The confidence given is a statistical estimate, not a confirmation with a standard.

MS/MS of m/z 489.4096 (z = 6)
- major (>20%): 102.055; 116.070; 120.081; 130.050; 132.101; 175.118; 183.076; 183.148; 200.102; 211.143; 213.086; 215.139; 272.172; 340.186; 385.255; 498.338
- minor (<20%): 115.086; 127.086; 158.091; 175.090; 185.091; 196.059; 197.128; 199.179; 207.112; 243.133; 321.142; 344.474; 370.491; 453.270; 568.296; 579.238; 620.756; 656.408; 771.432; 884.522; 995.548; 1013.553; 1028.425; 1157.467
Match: AQC(gsh)LAHDLPDPLEPLEIDGTLLPR
Assignment confidence: speculative
Measured neutral mass: 2930.414 Da
Explained peaks: 102.06 -> E immonium | 158.09 -> y1-NH3 | 175.12 -> y1 | 183.08 -> b2-NH3 | 200.10 -> b2 | 272.17 -> y2 | 340.19 -> internal PLE | 385.26 -> y3 | 453.27 -> internal LEPL | 498.34 -> y4 | 568.30 -> internal PLEID | 579.24 -> b8^2 | 656.41 -> y6 | 771.43 -> y7 | 884.52 -> y8 | 995.55 -> y9-H2O | 1013.55 -> y9 | 1157.47 -> b8

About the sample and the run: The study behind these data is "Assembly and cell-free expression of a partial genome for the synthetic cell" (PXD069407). Sample details: material: cell-free expression reaction (PURE system); time: 16 h at 37 °C; extract: tryptic digest. Digest: trypsin. Mass spectrometer used: Q Exactive.